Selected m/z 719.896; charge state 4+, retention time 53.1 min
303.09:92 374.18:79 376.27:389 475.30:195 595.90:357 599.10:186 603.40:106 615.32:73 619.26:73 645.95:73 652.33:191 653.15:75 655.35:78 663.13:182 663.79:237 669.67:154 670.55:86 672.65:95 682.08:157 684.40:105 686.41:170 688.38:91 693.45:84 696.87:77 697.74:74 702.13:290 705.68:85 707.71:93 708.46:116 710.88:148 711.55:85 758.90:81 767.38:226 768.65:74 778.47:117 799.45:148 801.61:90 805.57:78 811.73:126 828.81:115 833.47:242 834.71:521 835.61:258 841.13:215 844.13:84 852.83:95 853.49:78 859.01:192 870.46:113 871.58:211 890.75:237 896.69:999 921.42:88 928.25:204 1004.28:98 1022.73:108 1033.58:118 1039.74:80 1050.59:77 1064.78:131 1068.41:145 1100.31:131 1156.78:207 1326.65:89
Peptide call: [Acetyl]-M[Oxidation]IAAQLLAYYFTELK[TMT6plex]DDQVK[TMT6plex]
Conf.: 99%
Runners-up: n/a
Modified residues: acetylation on the N-terminus, oxidation on M1, a TMT 6/10/11-plex tag on K15 and a TMT 6/10/11-plex tag on K20; Elemental formula: C127[13C]8H212N26[15N]2O38S; Intensity explained: 44%; Bond coverage: 15 of 19; From protein: Hexokinase-1 (HK1, P19367); Location: 1-20; Stretches of unproven order: Q5-L6, T12-L14
Matched peaks: b2 303.09; b3 374.18; y1 376.27; y2 475.30; y6(2+) 595.90; b10(2+) 599.10; y3 603.40; y11(3+) 615.32; b11(2+) 672.65; b6 686.41; b13-18(2+) 778.47; b7 799.45; y16(3+) 811.73; y5 833.47; y10(2+) 841.13; b14(2+) 844.13; b8-17 853.49; y18(3+) 859.01; b8 870.46; y19(3+) 896.69; y12(2+) 1004.28; b15(2+) 1022.73; b9 1033.58; y13(2+) 1039.74

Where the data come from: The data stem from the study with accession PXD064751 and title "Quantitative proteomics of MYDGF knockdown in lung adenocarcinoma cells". Source organism: Homo sapiens. Protein in TEABC, TCEP reduction, MMTS alkylation, trypsin digestion, TMT 6-plex labelling and pooling; SCX fractionation then nano reversed-phase C18 LC-MS/MS on an Orbitrap Fusion Lumos. Digestion enzyme: trypsin. The measurements used Orbitrap Fusion Lumos as the mass spectrometer and CID for fragmentation. The fragment scans are low resolution (about ±0.5 m/z).